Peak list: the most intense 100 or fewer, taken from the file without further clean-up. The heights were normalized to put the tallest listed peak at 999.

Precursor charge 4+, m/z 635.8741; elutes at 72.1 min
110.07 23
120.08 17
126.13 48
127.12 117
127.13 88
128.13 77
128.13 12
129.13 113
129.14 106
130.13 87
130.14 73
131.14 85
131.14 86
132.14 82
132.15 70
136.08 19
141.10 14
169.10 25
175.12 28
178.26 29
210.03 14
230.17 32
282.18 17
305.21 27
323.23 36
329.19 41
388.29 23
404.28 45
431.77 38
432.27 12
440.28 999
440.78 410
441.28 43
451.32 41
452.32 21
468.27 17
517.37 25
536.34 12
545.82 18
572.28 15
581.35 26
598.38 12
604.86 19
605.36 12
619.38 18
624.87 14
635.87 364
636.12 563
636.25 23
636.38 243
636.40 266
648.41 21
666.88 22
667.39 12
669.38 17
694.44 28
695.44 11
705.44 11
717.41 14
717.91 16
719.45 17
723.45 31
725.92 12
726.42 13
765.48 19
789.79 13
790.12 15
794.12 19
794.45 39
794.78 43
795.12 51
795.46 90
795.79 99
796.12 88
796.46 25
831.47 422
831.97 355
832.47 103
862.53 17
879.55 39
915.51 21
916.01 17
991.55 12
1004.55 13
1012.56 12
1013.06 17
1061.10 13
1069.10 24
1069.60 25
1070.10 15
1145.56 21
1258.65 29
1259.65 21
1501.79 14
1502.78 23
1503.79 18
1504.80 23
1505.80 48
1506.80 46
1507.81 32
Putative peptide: [+304.2071]-VIMATNRIETLDPALIRPGR, 0.99
Molecular formula: C105[13C]7H195N31[15N]2O31S
Precursor error: +3.1 ppm
Organism: Mus musculus
Annotated peaks: 126.13 tag reporter, 127.12 tag reporter, 127.13 tag reporter, 128.13 tag reporter, 128.13 tag reporter, 129.13 tag reporter, 129.14 tag reporter, 130.13 tag reporter, 130.14 tag reporter, 131.14 tag reporter, 131.14 tag reporter, 132.14 tag reporter, 132.15 tag reporter, 141.10 PA-CO internal, 169.10 PA internal, 175.12 y1, 282.18 PAL internal, 305.21 tag ion, 329.19 y3, 404.28 b1, 431.77 y8-NH3++, 432.27 y8-NH3++ isotope, 440.28 y8++, 440.78 y8++ isotope, 441.28 y8++ 2nd isotope, 468.27 y4-NH3, 517.37 b2, 545.82 b7++, 581.35 y5-NH3, 598.38 y5, 604.86 y11++, 605.36 y11++ isotope, 635.87 precursor++++, 636.12 precursor++++ isotope, 636.38 precursor++++ 2nd isotope, 648.41 b3, 666.88 b9++, 667.39 b9++ isotope, 669.38 y12++, 694.44 y6-NH3, 695.44 y6-NH3 isotope, 717.41 b10++, 717.91 b10++ isotope, 719.45 b4, 725.92 y13++, 726.42 y13++ isotope, 765.48 y7-NH3, 795.46 y14-NH3++, 831.47 b12++, 831.97 b12++ isotope, 832.47 b12++ 2nd isotope, 862.53 y8-NH3, 879.55 y8, 915.51 b14++, 916.01 b14++ isotope, 1012.56 y18++, 1013.06 y18++ isotope, 1069.10 y19++, 1069.60 y19++ isotope, 1070.10 y19++ 2nd isotope

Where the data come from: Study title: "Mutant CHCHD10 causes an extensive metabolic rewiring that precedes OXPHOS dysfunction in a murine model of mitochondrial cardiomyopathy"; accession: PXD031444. Sample source (organism): Mus musculus. Sample details: material: heart. Protein digestion was performed with trypsin. Precursors were fragmented using HCD; instrument: Orbitrap Fusion Lumos.